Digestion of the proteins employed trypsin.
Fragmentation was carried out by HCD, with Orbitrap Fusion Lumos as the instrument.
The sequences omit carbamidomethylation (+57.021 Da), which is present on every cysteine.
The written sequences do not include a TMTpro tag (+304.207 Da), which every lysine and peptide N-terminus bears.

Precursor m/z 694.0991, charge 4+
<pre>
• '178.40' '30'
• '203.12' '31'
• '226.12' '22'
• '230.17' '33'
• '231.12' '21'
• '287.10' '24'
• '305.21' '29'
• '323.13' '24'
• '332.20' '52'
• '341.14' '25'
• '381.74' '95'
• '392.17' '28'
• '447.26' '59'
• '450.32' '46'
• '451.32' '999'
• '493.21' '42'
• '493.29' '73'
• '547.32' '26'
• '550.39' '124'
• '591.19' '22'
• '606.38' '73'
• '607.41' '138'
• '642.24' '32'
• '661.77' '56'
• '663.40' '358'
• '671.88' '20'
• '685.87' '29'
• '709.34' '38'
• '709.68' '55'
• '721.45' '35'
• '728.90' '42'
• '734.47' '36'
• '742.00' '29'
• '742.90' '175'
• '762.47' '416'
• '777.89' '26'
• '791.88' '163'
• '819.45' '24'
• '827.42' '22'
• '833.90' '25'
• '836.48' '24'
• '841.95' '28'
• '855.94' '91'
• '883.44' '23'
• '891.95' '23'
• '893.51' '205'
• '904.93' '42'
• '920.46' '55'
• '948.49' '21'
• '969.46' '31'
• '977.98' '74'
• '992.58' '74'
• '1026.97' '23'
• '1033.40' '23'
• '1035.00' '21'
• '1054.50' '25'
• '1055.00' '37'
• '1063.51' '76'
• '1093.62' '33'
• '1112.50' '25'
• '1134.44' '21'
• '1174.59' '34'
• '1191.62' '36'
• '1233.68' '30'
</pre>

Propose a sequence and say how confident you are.
STIGVMVTAS(ph)HNPEEDNGVK 98%

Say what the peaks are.
451.32 (y1 +K), 550.39 (y2 +V), 607.41 (y3 +G), 721.45 (y4 +N), 836.48 (y5 +D), 1191.62 (y8 +PEE), 493.29 (b2 +ST), 606.38 (b3 +I), 663.40 (b4 +G), 762.47 (b5 +V), 893.51 (b6 +M), 992.58 (b7 +V), 1093.62 (b8 +T), 791.88 (b12^2), 904.93 (b14^2 +PE), 969.46 (b15^2 +E), 1026.97 (b16^2 +D), 1112.50 (b18^2 +NG), 819.45 (y5-NH3), 948.49 (y6-NH3), 1174.59 (y8-NH3), 891.95 (y14-H3PO4^2), 1233.68 (b10-H3PO4), 685.87 (b11-H3PO4^2), 742.90 (b12-H3PO4^2), 855.94 (b14-H3PO4^2), 920.46 (b15-H3PO4^2), 977.98 (b16-H3PO4^2), 1035.00 (b17-H3PO4^2), 1063.51 (b18-H3PO4^2), 734.47 (a5), 203.12 (int(VM-CO)), 231.12 (int(VM)), 287.10 (int(DNG)), 323.13 (int(NPE-H2O)), 341.14 (int(NPE)), 642.24 (int(PEEDNG)), 305.21 (whole tag)

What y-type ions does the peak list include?
y1, y2, y3, y4, y5 and y8.